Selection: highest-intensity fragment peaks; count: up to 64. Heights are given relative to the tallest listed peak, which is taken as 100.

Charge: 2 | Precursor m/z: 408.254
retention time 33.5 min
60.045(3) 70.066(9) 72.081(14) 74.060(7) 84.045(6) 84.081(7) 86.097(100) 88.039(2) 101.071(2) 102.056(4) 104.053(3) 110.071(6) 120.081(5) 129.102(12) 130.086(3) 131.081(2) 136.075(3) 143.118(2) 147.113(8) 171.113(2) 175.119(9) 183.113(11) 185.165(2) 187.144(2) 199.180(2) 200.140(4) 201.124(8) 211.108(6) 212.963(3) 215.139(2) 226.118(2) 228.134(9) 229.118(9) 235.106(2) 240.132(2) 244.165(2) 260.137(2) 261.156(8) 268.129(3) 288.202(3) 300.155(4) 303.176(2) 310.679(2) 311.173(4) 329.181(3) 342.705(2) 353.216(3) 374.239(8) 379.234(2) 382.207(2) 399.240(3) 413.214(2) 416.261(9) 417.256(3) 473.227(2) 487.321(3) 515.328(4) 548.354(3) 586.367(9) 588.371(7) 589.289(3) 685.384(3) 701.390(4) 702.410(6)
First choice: LNTILNK
Match probability: 99%
PTMs: none
Chemical formula: C36H66N10O11
Calculated mass: 814.4913 Da
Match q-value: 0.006
Protein's organism: Bos taurus
Precursor neutral mass: 814.493 Da
Order taken from the database: none
Fragment annotation: 147.113 (y(1)), 261.156 (y(2)), 374.239 (y(3)), 487.321 (y(4)), 244.165 (y(4)++), 588.371 (y(5)), 702.410 (y(6)), 228.134 (b(2)), 329.181 (b(3)), 129.102 (y(1)-H2O), 130.086 (y(1)-NH3), 685.384 (y(6)-NH3), 342.705 (y(6)-H2O++), 211.108 (b(2)-NH3), 311.173 (b(3)-H2O), 200.140 (a(2)), 187.144 (int. TI-CO), 215.139 (int. TI), 74.060 (Imm-T), 84.081 (Imm-K-NH3), 86.097 (Imm-L/I)

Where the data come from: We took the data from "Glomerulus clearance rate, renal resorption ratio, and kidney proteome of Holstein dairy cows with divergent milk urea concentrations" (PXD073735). Sample species: Bos taurus. Recorded for this sample: strain: German Holstein; material: kidney cortex and medulla; medium: total mixed ration, 15% crude protein. Digestion of the proteins employed trypsin. Mass spectrometer: Q Exactive HF.